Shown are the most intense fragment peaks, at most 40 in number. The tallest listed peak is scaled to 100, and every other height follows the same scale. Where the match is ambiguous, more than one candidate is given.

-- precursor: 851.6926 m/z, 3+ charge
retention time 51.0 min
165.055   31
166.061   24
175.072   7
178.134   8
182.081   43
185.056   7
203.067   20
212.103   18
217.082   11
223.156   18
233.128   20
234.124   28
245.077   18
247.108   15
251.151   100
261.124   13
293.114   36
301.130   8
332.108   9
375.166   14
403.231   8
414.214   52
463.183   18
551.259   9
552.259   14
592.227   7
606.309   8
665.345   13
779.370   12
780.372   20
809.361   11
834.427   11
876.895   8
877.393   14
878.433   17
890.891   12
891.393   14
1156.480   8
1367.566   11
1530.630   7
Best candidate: LHYFNSDSFASHPNYPYSDEY
Estimated confidence: good, 90%
PTMs: none; Precursor error: +0.1 ppm; Peptide ends: one end was not made by the enzyme
Peak annotations: y1 (182.081) | a2 (223.156) | b2 (251.151) | y2-H2O (293.114) | int(SDE) (332.108) | int(PNY) (375.166) | b3 (414.214) | int(PYSD) (463.183) | int(PYSDE) (592.227) | b14^2 (809.361) | b7 (877.393) | b15^2 (890.891) | b15^2 M+1 (891.393)

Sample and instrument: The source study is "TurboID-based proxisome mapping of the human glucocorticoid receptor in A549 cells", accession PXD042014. Sample origin: Homo sapiens. Proximity proteomics (TurboID fused to the glucocorticoid receptor) maps the receptor's interactome in A549 lung carcinoma cells after treatment with solvent, the agonist dexamethasone, the antagonist RU486 or the selective modulator dagrocorat. Cells express either a cleavable (T2A) or a non-cleavable (mutated T2A) TurboID-GR construct, with 4 replicates per condition; biotinylated proteins are enriched on streptavidin and analysed label-free. The sample: strain: A549; material: cells; extract: streptavidin pull-down of biotinylated proteins. Protein cleavage by trypsin. Acquired on Q Exactive HF with HCD.